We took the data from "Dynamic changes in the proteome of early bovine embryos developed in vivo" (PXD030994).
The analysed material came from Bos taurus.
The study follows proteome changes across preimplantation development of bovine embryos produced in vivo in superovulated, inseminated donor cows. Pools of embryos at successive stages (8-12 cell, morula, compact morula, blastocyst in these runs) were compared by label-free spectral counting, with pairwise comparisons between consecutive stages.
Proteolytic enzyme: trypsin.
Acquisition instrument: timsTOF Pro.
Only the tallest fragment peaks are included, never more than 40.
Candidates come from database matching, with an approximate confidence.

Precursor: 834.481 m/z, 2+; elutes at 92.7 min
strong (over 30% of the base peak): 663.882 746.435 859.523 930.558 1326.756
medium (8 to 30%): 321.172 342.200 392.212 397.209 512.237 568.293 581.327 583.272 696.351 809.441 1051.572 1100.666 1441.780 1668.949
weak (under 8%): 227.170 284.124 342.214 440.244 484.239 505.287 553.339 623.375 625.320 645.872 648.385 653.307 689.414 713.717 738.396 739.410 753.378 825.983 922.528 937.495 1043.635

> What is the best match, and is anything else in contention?
1. ILDPEGLALGALIASSK - firm, 99%

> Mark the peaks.
227.170 = b2 | 284.124 = internal PEG | 321.172 = y3 | 342.200 = b3 | 392.212 = y4 | 397.209 = internal PEGL | 505.287 = y5 | 568.293 = b5 | 581.327 = internal PEGLAL | 625.320 = b6 | 663.882 = y14^2 | 689.414 = y7 | 738.396 = b7 | 746.435 = y8 | 809.441 = b8 | 859.523 = y9 | 922.528 = b9 | 930.558 = y10 | 1043.635 = y11 | 1100.666 = y12 | 1326.756 = y14 | 1441.780 = y15

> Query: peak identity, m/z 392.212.
Identity of m/z 392.212: y4 - the last 4 residues (ASSK), charge 1+.

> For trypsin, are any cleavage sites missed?
None.